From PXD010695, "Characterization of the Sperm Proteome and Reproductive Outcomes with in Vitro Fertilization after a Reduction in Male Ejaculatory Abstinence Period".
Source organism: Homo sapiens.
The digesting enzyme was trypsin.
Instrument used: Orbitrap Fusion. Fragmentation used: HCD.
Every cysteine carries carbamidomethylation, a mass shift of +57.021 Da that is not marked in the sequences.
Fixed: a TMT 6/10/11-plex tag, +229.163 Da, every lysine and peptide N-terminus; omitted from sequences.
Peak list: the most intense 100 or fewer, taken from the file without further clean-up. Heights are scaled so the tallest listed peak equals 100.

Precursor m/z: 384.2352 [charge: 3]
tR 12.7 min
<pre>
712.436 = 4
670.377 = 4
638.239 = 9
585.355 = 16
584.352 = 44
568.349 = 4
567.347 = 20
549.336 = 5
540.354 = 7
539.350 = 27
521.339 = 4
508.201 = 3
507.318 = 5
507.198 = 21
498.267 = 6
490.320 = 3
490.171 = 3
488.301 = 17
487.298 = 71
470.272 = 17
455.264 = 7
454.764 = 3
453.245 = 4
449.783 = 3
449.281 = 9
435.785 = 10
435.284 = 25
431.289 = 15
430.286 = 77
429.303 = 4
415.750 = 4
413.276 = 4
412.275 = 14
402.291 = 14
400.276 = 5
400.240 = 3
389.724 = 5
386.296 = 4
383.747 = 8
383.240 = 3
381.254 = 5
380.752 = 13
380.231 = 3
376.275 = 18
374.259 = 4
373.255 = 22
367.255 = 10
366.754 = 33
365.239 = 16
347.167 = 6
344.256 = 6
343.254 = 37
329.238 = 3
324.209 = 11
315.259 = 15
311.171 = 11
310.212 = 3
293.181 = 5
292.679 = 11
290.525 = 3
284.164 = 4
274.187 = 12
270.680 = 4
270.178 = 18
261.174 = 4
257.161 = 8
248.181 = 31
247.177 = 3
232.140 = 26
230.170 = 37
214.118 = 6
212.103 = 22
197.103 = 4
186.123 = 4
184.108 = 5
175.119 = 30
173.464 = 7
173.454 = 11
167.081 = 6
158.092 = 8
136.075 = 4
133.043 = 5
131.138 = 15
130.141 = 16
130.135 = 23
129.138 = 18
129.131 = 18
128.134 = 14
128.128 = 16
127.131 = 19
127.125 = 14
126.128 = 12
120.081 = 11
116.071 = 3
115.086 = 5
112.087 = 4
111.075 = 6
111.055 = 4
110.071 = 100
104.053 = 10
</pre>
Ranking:
  LSHPNVVR (prob. 99%)
Calculated mass: 1149.6821 Da
Bonds covered: 7 of 7
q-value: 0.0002
Source protein: eIF-2-alpha kinase GCN2 (EIF2AK4, Q9P2K8)
Location: 353-360
Taxon: Homo sapiens
Observed mass: 1149.684 Da
Order not shown by the fragments: none
Fragment assignments: 175.119: y(1), 274.187: y(2), 373.255: y(3), 487.298: y(4), 584.352: y(5), 292.679: y(5)^2, 343.254: b(1), 430.286: b(2), 567.347: b(3), 389.724: b(5)^2, 158.092: y(1)-NH3, 257.161: y(2)-NH3, 470.272: y(4)-NH3, 284.164: y(5)-NH3^2, 412.275: b(2)-H2O, 549.336: b(3)-H2O, 315.259: a(1), 402.291: a(2), 539.350: a(3), 184.108: internal PN-CO, 186.123: internal NV-CO, 212.103: internal PN, 214.118: internal NV, 311.171: internal PNV, 110.071: Imm-H, 112.087: Imm-R-NH3, 230.170: tag ion, 126.128: tag reporter, 127.125: tag reporter, 127.131: tag reporter, 128.128: tag reporter, 128.134: tag reporter, 129.131: tag reporter, 129.138: tag reporter, 130.135: tag reporter, 130.141: tag reporter, 131.138: tag reporter, 111.075: Imm-H iso1, 293.181: y(5)^2 iso1, 344.256: b(1) iso1, 374.259: y(3) iso1, 413.276: b(2)-H2O iso1, 431.289: b(2) iso1, 488.301: y(4) iso1, 540.354: a(3) iso1, 568.349: b(3) iso1, 585.355: y(5) iso1